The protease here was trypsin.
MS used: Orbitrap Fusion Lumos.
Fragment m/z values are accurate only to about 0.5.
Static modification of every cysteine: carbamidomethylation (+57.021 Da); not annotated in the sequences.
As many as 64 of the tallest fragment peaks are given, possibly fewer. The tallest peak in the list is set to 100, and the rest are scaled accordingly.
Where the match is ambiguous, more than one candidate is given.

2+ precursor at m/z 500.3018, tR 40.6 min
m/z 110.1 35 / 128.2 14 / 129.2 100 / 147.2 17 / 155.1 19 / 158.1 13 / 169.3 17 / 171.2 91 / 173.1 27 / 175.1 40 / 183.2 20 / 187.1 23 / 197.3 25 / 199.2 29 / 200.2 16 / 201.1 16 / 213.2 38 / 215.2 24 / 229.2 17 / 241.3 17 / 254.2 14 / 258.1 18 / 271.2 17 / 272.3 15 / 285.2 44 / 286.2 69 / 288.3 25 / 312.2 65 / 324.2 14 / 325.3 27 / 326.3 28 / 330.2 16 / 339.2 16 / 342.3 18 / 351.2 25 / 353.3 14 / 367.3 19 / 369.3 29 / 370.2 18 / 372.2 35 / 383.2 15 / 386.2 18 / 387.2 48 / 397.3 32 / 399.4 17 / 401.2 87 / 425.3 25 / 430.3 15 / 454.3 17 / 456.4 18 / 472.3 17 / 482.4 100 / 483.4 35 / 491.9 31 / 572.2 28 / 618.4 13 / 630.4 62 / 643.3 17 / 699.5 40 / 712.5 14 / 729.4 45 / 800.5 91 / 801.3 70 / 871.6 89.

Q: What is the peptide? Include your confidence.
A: KAAVEAAIAR - very high, 99%

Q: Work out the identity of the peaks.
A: 158.1 y1-NH3; 175.1 y1; 183.2 b2-NH3; 254.2 b3-NH3; 271.2 b3; 353.3 b4-NH3; 370.2 b4; 401.2 y8++; 430.3 y4; 630.4 y6; 729.4 y7; 800.5 y8; 871.6 y9

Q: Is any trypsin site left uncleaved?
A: 1 left uncut: after K1.